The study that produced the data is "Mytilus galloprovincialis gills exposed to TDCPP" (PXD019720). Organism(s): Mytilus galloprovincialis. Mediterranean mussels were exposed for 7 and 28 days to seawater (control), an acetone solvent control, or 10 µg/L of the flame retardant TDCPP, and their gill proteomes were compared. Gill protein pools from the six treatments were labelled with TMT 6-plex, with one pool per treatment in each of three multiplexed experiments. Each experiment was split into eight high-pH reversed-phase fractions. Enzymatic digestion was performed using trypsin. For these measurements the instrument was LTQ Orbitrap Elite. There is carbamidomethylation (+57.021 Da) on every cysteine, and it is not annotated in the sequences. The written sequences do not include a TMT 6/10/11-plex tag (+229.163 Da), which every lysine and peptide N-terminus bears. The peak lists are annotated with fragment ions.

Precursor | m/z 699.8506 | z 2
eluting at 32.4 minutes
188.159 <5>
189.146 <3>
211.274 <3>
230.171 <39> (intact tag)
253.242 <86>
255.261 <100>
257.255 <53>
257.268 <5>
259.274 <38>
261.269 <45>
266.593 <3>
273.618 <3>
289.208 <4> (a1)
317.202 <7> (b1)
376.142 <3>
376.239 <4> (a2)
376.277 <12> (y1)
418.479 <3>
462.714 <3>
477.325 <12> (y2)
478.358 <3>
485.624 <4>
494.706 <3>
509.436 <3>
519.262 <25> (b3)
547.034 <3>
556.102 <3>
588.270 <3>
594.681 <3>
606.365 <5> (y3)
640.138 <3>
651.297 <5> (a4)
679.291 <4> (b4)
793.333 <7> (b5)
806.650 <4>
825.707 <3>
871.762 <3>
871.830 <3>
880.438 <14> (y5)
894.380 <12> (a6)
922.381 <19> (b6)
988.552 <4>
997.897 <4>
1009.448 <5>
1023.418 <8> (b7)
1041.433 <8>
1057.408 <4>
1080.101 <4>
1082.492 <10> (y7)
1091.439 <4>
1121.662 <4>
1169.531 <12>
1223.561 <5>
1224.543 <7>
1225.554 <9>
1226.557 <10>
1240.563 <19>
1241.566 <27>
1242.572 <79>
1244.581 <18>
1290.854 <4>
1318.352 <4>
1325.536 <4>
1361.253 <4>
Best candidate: SSDCNETK, 99%
Modified residues: only the fixed ones | Precursor error: +0.3 ppm | Bond coverage: 6 of 7 | Protein: Serine protease D (A0A0H3W705) | Position in protein: 22-29 | Organism: Mytilus galloprovincialis | Order not shown by the fragments: S2-D3